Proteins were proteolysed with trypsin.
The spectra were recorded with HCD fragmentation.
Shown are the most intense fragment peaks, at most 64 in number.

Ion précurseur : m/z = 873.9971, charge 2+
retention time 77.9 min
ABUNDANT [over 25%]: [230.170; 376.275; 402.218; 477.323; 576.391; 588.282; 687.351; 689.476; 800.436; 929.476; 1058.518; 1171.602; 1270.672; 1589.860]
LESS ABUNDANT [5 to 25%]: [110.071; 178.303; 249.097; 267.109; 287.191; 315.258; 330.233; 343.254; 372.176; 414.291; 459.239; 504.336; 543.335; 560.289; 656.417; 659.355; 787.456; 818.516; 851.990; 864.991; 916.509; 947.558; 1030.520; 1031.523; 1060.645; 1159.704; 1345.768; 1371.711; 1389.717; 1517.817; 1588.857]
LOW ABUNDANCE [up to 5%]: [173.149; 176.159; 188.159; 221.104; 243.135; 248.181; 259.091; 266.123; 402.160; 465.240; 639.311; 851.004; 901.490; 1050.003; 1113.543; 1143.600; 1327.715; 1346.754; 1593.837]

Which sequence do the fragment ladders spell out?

Taking the precursor at m/z 873.9971 with its charge of 2+, we get a neutral mass of 1745.980 Da.

Stepping through the y ions from the C-terminus, beginning from water plus a proton (19.018):
y1 376.275: +357.257 = K(+229.16)
y2 477.323: +101.048 = T
y3 576.391: +99.068 = V
y4 689.476: +113.085 = L/I
y5 818.516: +129.040 = E
y6 947.558: +129.042 = E
y7 1060.645: +113.087 = L/I
y8 1159.704: +99.059 = V
y 1345.768: +186.064 = a mass that would fit W, or A + D, or E + G
Remaining mass between the last y ion and MH+: 401.22 = a mass that would fit D + G, after taking off the terminal +229.16

b series, reading in from the N-terminus, initial value a proton (1.007):
b1 287.191: +286.184 = G with the terminal +229.16
b2 402.218: +115.027 = D
b3 459.239: +57.021 = G
b4 588.282: +129.043 = E
b5 687.351: +99.069 = V
b6 800.436: +113.085 = L/I
b7 929.476: +129.040 = E
b8 1058.518: +129.042 = E
b9 1171.602: +113.084 = L/I
b10 1270.672: +99.070 = V
b11 1371.711: +101.039 = T
Delta (MH+ - H2O - last b): 357.27 = K(+229.16)

Matched peptide: [TMT6plex]-GDGEVLEEIVTK[TMT6plex]. Calculated mass: 1745.982 Da. These steps cannot tell L from I.

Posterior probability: 99%
Assigned peaks: whole tag 230.17 | internal LE 243.14 | internal EE 259.09 | b(1) 287.19 | internal LEE 372.18 | y(1) 376.28 | b(2) 402.22 | b(3) 459.24 | y(2) 477.32 | a(4) 560.29 | y(3) 576.39 | b(4) 588.28 | a(5) 659.36 | b(5) 687.35 | y(4) 689.48 | b(6) 800.44 | y(5) 818.52 | precursor-H2O(2+) 864.99 | b(7) 929.48 | y(6) 947.56 | a(8) 1030.52 | b(8) 1058.52 | y(7) 1060.65 | a(9) 1143.60 | y(8) 1159.70 | b(9) 1171.60 | b(10) 1270.67 | y(10) 1345.77 | b(11) 1371.71